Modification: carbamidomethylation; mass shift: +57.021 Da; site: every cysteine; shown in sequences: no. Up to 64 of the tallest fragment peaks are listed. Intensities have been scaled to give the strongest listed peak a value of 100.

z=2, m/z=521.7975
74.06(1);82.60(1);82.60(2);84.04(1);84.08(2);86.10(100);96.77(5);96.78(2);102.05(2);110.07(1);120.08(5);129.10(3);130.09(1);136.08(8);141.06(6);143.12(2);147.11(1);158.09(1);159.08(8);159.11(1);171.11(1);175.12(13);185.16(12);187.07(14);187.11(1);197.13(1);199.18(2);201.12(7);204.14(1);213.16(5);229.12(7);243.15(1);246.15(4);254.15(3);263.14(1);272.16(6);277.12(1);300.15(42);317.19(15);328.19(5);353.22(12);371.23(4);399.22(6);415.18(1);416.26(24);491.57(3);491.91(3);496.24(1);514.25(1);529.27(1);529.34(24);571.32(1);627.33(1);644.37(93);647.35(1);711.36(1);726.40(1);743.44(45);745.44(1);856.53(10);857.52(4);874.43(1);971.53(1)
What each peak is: 86.10 [Imm-L/I], 143.12 [internal-VA-CO], 158.09 [y1-NH3], 159.08 [a2], 171.11 [internal-VA], 175.12 [y1], 185.16 [internal-LV-CO], 187.07 [b2], 201.12 [internal-DL-CO], 213.16 [internal-LV], 229.12 [internal-DL], 246.15 [y2], 272.16 [a3], 300.15 [b3], 317.19 [y3], 328.19 [internal-DLV], 371.23 [a4], 399.22 [b4], 416.26 [y4], 496.24 [b5-H2O], 514.25 [b5], 529.34 [y5], 627.33 [b6], 644.37 [y6], 726.40 [b7], 743.44 [y7], 856.53 [y8]
Leading candidate: ADLVN[Deamidated]LVAAR (99%)
Elemental formula: C45H79N13O15
Matched intensity: 84%
Bond coverage: 8 of 9
Precursor neutral mass: 1041.580 Da
Order not fixed by the main ion series: A1-D2

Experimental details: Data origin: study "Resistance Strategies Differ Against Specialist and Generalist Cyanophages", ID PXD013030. Experimental condition: organism: Synechococcus; treatment: cyanophage infection. Digestion enzyme: trypsin. How were the spectra acquired? On Q Exactive, using HCD.